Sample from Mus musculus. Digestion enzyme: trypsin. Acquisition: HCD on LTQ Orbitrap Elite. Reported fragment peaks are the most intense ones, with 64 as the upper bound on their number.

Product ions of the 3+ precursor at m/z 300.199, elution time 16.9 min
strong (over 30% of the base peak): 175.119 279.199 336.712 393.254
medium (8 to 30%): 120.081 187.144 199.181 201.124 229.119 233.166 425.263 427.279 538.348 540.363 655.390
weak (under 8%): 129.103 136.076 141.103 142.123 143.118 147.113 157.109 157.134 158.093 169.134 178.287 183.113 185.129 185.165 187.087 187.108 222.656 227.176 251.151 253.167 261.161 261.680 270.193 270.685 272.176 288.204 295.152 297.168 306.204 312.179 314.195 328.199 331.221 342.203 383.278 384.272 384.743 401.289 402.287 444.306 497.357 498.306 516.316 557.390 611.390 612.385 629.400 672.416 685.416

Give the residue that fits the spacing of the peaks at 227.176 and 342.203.
Subtraction gives 115.027, which matches the residue mass of aspartate (D) (115.027).

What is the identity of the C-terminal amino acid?
Arginine, R.

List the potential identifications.
LIDLLRR - 99%

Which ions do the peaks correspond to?
ion	m/z
y(1)	175.119
y(2)	331.221
y(3)	444.306
y(3)(2+)	222.656
y(4)	557.390
y(4)(2+)	279.199
y(5)	672.416
y(5)(2+)	336.712
y(6)(2+)	393.254
b(2)	227.176
b(3)	342.203
y(1)-H2O	157.109
y(1)-NH3	158.093
y(2)-NH3	314.195
y(3)-NH3	427.279
y(4)-NH3	540.363
y(4)-NH3(2+)	270.685
y(5)-NH3	655.390
y(5)-NH3(2+)	328.199
y(6)-NH3(2+)	384.743
a(2)	199.181
int. ID-CO	201.124
int. ID	229.119
int. LR	270.193
int. LLR	383.278
int. DLLR	498.306

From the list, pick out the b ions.
b2 and b3.

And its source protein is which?
Tetratricopeptide repeat protein 21B (Ttc21b, Q0HA38), residues 991 to 997.